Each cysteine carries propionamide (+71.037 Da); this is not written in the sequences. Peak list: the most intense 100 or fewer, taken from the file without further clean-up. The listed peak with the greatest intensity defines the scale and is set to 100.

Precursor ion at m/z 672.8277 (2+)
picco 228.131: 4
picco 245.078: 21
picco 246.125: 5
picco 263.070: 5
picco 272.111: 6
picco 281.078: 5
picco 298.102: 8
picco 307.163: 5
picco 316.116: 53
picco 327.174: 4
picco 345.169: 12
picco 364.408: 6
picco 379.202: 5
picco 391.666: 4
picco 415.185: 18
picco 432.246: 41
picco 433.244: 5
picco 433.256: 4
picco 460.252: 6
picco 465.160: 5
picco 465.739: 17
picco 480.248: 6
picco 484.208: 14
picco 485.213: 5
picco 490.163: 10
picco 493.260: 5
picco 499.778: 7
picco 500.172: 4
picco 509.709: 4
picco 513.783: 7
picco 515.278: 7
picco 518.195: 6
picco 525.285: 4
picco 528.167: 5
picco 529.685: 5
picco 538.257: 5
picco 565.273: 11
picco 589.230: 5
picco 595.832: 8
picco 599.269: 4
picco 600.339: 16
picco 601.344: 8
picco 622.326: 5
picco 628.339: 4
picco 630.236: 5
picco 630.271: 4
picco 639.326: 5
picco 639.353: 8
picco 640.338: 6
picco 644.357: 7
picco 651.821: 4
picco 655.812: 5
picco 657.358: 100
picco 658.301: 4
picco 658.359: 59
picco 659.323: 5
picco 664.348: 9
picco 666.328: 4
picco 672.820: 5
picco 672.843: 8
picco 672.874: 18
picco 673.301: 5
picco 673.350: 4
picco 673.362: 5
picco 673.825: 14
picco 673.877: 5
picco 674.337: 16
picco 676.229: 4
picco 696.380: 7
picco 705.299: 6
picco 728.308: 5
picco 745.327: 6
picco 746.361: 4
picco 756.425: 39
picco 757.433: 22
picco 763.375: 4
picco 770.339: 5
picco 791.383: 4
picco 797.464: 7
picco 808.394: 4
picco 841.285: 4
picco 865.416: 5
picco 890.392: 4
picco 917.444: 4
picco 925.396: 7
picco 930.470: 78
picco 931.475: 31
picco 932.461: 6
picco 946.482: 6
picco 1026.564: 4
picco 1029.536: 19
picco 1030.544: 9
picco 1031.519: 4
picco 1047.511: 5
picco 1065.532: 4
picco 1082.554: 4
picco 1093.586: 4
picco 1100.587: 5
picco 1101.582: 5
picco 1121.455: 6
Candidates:
1. DEAVCVGPAPTSK, 99%
Mods: only the fixed ones
Molecular formula: C56H93N15O21S
Monoisotopic mass: 1343.6391 Da
Mass error: +1.3 ppm
Bond coverage: 7 of 12
From protein: Propionyl-CoA carboxylase alpha chain, mitochondrial (PCCA, P05165)
Position in protein: 107-119
Taxon: Homo sapiens
Measured neutral mass: 1343.641 Da
Order not fixed by the main ion series: D1-E2, P8-A9, P10-K13
Ions assigned: b_2 (245.078), b_3-18 (298.102), b_3 (316.116), b_4 (415.185), y_4 (432.246), y_9^2 (465.739), y_10^2 (515.278), b_5 (589.230), y_6 (600.339), y_6 isotope (601.344), y_7-18 (639.353), y_7-17 (640.338), y_7 (657.358), y_7 isotope (658.359), b_7 (745.327), y_8 (756.425), y_8 isotope (757.433), y_9 (930.470), y_9 isotope (931.475), y_10 (1029.536), y_10 isotope (1030.544), y_11-18 (1082.554), y_11 (1100.587), y_11 isotope (1101.582)

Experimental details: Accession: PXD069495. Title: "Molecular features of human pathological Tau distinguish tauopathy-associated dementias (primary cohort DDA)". The biological source of the sample is Homo sapiens. The sample: material: cerebral cortex; clinical group: Alzheimer disease; extract: sarkosyl-insoluble fraction. Proteolysis was carried out with trypsin. Spectrometer: timsTOF Pro.